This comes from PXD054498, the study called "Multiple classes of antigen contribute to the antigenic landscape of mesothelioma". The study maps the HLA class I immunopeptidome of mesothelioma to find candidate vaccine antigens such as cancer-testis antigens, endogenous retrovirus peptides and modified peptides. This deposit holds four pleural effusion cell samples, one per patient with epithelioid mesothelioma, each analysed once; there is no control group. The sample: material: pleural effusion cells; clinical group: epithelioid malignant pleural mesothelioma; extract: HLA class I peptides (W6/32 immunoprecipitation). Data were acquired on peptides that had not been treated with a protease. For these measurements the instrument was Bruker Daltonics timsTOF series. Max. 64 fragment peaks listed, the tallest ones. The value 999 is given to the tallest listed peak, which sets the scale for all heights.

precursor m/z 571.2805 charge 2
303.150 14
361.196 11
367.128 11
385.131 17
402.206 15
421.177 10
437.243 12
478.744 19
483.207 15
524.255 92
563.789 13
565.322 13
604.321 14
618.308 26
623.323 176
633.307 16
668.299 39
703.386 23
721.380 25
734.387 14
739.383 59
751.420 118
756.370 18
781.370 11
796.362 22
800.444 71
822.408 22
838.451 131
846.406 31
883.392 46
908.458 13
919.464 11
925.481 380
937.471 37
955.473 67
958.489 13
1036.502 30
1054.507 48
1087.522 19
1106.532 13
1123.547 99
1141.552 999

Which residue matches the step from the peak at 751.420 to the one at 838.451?
Gap of 87.031 observed, consistent with residue mass 87.032 for serine (S).

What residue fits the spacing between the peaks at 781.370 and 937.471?
The observed gap, 156.101, agrees with the residue mass of arginine (R), 156.101.

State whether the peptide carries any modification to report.
No, nothing to report.

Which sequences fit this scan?
1. SESSKVYRW (0.99)

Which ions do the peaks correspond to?
y(2) at 361.196; y(3) at 524.255; b(6) at 618.308; y(4) at 623.323; y(5)-NH3 at 734.387; y(5) at 751.420; b(7) at 781.370; y(6) at 838.451; y(7)-NH3 at 908.458; b(8)-H2O at 919.464; y(7) at 925.481; b(8) at 937.471; y(8)-H2O at 1036.502; y(8) at 1054.507; p at 1141.552